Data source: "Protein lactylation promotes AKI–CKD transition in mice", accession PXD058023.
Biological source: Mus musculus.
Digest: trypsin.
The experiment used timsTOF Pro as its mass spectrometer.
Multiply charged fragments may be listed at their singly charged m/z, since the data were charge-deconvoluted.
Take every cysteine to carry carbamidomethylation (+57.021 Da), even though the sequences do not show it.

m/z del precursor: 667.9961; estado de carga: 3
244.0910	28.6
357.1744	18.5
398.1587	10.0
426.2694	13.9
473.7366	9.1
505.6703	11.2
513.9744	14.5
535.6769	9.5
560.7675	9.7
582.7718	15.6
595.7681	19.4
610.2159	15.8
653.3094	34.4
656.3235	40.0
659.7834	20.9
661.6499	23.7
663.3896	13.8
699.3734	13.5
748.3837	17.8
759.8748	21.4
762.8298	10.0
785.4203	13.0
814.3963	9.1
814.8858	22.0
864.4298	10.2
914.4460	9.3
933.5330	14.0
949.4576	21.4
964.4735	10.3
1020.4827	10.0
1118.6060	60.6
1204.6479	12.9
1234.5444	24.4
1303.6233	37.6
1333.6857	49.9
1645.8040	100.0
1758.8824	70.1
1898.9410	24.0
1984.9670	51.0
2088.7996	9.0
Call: NELQK[hydroxyisobutyryl]LEDDAKDNQQK
How sure: 40%
Could also be: something else, 60%
Precursor neutral mass: 2000.966 Da
Annotation:
ion	m/z
y8(2+)	473.7366
y10(2+)	595.7681
y11	1303.6233
y13	1645.8040
y14	1758.8824
b2	244.0910
b3	357.1744
b5	699.3734
y7-NH3	814.3963
y13-NH3(2+)	814.8858